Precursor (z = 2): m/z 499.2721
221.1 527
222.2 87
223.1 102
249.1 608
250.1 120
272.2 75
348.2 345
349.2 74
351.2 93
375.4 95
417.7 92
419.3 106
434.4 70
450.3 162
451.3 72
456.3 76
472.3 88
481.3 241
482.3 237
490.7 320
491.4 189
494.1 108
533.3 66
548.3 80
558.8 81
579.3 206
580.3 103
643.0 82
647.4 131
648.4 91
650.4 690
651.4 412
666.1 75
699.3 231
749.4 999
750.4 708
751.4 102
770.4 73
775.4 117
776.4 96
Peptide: TFVAEVKGF
Match probability: 99%
Alternatives: -
Molecular formula: C48H72N10O13
Calculated monoisotopic mass: 996.5280 Da
Cleavages seen: 6 of 8
Protein's organism: Homo sapiens
Precursor neutral mass: 996.530 Da
Labelled peaks:
ion	m/z
a2	221.1
y2	223.1
b2	249.1
b3	348.2
y3	351.2
y7++	375.4
b4	419.3
y4	450.3
p-H2O++	490.7
b5	548.3
y5	579.3
y5 iso1	580.3
b6	647.4
y6	650.4
y7	749.4
b7	775.4

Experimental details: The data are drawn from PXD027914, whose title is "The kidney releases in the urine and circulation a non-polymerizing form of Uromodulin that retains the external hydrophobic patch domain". Source species: Homo sapiens. Sample conditions: method: Orbitrap Fusion Lumos, chymotrypsin digest, CID. Peptides were generated by digestion with chymotrypsin. Fragmented using CID. Low-resolution MS/MS; allow 0.5 m/z on fragment masses.